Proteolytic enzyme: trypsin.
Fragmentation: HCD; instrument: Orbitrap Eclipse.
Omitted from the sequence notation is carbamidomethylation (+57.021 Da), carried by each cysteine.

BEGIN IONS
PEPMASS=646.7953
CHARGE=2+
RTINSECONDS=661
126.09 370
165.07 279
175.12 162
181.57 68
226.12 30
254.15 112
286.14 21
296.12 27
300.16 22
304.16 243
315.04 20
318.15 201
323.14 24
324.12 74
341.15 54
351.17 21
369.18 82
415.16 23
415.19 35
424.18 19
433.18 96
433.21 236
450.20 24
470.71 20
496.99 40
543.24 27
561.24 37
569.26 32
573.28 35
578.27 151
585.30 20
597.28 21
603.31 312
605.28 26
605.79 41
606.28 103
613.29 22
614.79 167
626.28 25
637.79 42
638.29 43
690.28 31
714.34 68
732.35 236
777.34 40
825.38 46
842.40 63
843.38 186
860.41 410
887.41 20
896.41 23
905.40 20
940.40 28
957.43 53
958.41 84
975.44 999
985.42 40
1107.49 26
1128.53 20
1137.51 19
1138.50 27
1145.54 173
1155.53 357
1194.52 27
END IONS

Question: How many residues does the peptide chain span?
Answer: Its length is 9 residues.

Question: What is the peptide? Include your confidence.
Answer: M[Oxidation]K[Acetyl]DQEK[Acetyl]EER (prob. 90%)

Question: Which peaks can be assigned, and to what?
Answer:
126.09 → immonium K(ac)-NH3
175.12 → y1
254.15 → b2-CH4SO
286.14 → internal K[Acetyl]D
300.16 → internal EK[Acetyl]
304.16 → y2
318.15 → b2
369.18 → b3-CH4SO
415.16 → b3-H2O
415.19 → y3-H2O
433.18 → b3
433.21 → y3
543.24 → internal K[Acetyl]DQE
561.24 → b4
573.28 → y8++
585.30 → y4-H2O
603.31 → y4
614.79 → precursor-CH4SO++
626.28 → b5-CH4SO
637.79 → precursor-H2O++
638.29 → precursor-NH3++
690.28 → b5
714.34 → y5-H2O
732.35 → y5
842.40 → y6-H2O
843.38 → y6-NH3
860.41 → y6
957.43 → y7-H2O
958.41 → y7-NH3
975.44 → y7
1128.53 → y8-NH3
1145.54 → y8